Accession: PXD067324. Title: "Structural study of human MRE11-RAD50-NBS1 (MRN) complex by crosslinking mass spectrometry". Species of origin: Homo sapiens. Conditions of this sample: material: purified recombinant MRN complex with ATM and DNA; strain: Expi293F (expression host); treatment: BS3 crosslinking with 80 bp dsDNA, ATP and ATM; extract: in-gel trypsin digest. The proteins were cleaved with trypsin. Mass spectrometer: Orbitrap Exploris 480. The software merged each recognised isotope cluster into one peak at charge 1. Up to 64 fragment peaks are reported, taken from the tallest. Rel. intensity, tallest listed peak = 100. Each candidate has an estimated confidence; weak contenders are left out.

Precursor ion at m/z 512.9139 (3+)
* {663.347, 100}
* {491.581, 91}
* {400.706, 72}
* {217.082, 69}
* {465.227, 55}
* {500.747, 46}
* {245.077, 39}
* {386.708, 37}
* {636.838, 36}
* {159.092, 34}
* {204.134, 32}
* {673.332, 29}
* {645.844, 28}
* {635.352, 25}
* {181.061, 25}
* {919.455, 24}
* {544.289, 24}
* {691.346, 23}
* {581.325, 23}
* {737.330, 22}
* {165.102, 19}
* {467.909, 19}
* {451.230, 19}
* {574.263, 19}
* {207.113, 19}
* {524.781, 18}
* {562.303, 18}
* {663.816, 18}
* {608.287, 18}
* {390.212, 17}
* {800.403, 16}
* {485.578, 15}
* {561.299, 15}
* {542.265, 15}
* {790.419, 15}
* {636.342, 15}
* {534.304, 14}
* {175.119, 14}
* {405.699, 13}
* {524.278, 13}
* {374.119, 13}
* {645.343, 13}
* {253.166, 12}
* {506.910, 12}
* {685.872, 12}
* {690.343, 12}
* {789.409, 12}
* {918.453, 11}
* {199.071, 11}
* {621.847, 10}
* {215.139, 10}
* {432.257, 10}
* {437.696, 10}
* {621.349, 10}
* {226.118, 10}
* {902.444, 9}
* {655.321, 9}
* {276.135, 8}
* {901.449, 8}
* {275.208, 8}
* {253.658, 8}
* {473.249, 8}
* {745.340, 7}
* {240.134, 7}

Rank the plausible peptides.
LRTYEHEAM[+15.9949]WGK
Assignment confidence: 0.99

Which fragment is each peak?
663.347 -> b5; 491.581 -> precursor-CH4SO 3+; 400.706 -> b6 2+; 465.227 -> b7 2+; 500.747 -> b8 2+; 159.092 -> imm(W); 204.134 -> y2; 673.332 -> y6-CH4SO; 635.352 -> a5; 544.289 -> y5-CH4SO; 737.330 -> y6; 574.263 -> b9 2+; 608.287 -> y5; 390.212 -> y3; 800.403 -> b6; 534.304 -> b4; 405.699 -> y7-CH4SO 2+; 253.166 -> b2-NH3; 506.910 -> precursor-H2O 3+; 437.696 -> y7 2+; 473.249 -> y4-CH4SO

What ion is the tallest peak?
The peak at m/z 663.347 comes from b5, that is, the first 5 residues (LRTYE), charge 1+.

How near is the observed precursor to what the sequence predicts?
That is an error of +0.5 ppm, since the calculated m/z is 512.9136.

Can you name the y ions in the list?
y2, y3, y5, y6 and y7.